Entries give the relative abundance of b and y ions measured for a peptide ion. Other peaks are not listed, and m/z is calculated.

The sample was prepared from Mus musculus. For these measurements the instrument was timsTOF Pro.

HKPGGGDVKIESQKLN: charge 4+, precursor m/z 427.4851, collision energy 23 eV
325.156 100 b7^2
374.240 56 y3
416.232 70 y7^2
438.738 89 b9^2
480.280 70 y8^2
502.298 41 y4
529.814 58 y9^2
534.278 34 b6
587.327 31 y10^2
589.330 51 y5
603.317 36 b12^2
615.838 39 y11^2
649.305 45 b7
667.347 83 b13^2
672.859 47 y13^2
718.373 80 y6
748.374 35 b8
831.457 15 y7

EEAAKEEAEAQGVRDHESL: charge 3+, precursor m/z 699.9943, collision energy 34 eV
330.130 72 b3
348.177 67 y3
401.167 79 b4
485.235 71 y4
520.760 26 y9^2
529.262 37 b5
529.735 68 b10^2
556.278 97 y10^2
600.262 29 y5
622.276 31 b12^2
656.318 44 y12^2
658.304 55 b6
720.839 74 y13^2
756.363 63 y6
785.361 83 y14^2
787.347 47 b7
807.374 62 b15^2
849.408 99 y15^2
875.903 63 b16^2
884.927 100 y16^2
912.453 24 y8
920.445 79 y17^2
940.424 70 b17^2
987.427 83 b9
1040.512 21 y9
1058.464 59 b10

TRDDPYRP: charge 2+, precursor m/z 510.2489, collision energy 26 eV
435.235 18 y3
488.210 100 b4
532.288 68 y4
647.315 30 y5
748.326 74 b6
762.342 53 y6

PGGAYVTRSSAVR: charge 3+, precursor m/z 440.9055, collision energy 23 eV
388.722 9 y7^2
438.257 15 y8^2
446.203 14 b5
519.289 9 y5
519.788 11 y9^2
524.265 15 b11^2
545.272 7 b6
555.307 13 y10^2
573.799 9 b12^2
583.817 50 y11^2
612.328 100 y12^2
646.320 9 b7
776.437 8 y7
1047.522 6 b11

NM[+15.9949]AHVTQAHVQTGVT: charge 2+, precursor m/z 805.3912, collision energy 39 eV
470.182 89 b4
505.262 83 y5
569.250 76 b5
604.330 74 y6
741.389 91 y7
798.356 100 b7
1006.452 88 b9
1041.532 71 y10

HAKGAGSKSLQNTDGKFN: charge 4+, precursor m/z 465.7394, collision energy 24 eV
341.164 64 y6^2
394.220 82 b4
398.185 59 y7^2
408.224 25 y3
412.722 73 b9^2
465.246 32 y4
465.257 86 b5
533.294 61 b11^2
580.273 82 y5
590.315 76 b12^2
609.310 55 b7
640.839 53 b13^2
681.320 100 y6
795.363 42 y7
824.437 50 b9

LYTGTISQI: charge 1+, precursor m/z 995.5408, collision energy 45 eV
347.193 55 y3
460.277 70 y4
536.271 62 b5
618.346 97 y6
649.356 70 b6
719.393 66 y7
736.388 100 b7
864.446 79 b8
882.457 49 y8

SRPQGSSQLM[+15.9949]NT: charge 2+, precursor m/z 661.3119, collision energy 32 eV
381.144 69 y3
469.252 33 b4
494.228 13 y4
613.305 49 b6
700.337 47 b7
828.396 100 b8
853.372 27 y8
941.480 41 b9
1078.483 24 y10
1088.515 27 b10

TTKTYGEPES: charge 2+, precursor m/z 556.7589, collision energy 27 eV
331.198 36 b3
332.145 73 y3
432.245 24 b4
461.188 28 y4
518.209 38 y5
595.309 15 b5
652.330 52 b6
681.273 31 y6
781.373 100 b7
782.320 36 y7
878.425 26 b8
910.415 33 y8
1007.468 5 b9